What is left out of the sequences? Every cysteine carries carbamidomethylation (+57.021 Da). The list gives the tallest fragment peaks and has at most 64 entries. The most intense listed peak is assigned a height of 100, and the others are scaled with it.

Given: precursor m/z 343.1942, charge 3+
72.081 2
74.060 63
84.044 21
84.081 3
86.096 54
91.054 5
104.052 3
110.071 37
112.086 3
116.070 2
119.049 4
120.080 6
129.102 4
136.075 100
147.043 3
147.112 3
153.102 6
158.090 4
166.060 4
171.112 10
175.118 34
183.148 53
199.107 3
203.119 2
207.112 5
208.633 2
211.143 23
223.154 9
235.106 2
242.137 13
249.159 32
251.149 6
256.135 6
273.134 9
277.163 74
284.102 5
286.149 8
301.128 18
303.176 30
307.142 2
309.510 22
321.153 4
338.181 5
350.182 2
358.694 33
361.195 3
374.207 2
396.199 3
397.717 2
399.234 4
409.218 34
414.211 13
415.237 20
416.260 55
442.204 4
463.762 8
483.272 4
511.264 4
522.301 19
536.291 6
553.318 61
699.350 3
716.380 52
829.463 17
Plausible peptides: {"TPLYHIQR": "99%"}
Modified residues: none
Elemental formula: C47H74N14O12
Monoisotopic mass: 1026.5611 Da
Precursor mass error: -0.3 ppm
Cleavages seen: 7 of 7
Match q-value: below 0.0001
Observed mass: 1026.561 Da
Residues the ladder does not order: none
What each peak is: 74.060 (a1) | 84.044 (imm Q-NH3) | 86.096 (imm L/I) | 110.071 (imm H) | 112.086 (imm R-NH3) | 136.075 (imm Y) | 158.090 (y1-NH3) | 171.112 (a2) | 175.118 (y1) | 183.148 (int(PL-CO)) | 199.107 (b2) | 208.633 (y3 2+) | 211.143 (int(PL)) | 223.154 (int(HI-CO)) | 251.149 (int(HI)) | 273.134 (int(YH-CO)) | 277.163 (y4 2+) | 286.149 (y2-NH3) | 301.128 (int(YH)) | 303.176 (y2) | 309.510 (y7 3+) | 350.182 (y5-NH3 2+) | 358.694 (y5 2+) | 374.207 (int(PLY)) | 399.234 (y3-NH3) | 414.211 (int(LYH)) | 415.237 (y6 2+) | 416.260 (y3) | 463.762 (y7 2+) | 511.264 (int(PLYH)) | 536.291 (y4-NH3) | 553.318 (y4) | 699.350 (y5-NH3) | 716.380 (y5) | 829.463 (y6)

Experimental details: The analysed material came from Mytilus edulis. Experimental condition: material: digestive gland mitochondria; extract: phosphoprotein enrichment; treatment: normoxic control. Digestion of the proteins employed trypsin. Acquisition instrument: Q Exactive.